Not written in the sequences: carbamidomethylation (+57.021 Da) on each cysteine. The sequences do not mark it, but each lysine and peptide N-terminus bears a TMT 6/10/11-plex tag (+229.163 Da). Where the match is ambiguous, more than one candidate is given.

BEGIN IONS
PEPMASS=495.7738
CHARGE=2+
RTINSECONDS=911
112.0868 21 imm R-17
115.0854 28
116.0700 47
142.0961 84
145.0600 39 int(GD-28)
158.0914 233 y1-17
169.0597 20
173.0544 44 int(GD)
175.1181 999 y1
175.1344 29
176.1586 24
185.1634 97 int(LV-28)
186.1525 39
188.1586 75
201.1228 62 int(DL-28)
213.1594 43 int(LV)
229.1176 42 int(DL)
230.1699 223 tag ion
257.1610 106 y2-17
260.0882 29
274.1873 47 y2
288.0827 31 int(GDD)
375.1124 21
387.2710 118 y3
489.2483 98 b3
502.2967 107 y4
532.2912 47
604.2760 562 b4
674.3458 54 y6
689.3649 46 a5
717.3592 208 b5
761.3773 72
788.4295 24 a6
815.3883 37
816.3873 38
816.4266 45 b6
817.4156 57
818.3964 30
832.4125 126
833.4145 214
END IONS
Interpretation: SGDDLVR (prob. 98%)
Calculated mass: 989.5345 Da; Intensity explained: 76%; Backbone bonds with an ion: 5 of 6; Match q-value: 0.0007; Source protein: HATPase_c domain-containing protein (HaLaN_15454, A0A699ZGQ5)

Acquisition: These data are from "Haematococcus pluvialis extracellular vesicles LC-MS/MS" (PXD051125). Sample details: organism: Haematococcus pluvialis; material: extracellular vesicles from culture medium; treatment: high light (350 µmol/m2/s) and sodium acetate (45 mM) stress; extract: exosome protein extraction kit, tryptic peptides; method: TMT labelling, HPLC fractionation, LC-MS/MS. The enzyme used for digestion was trypsin.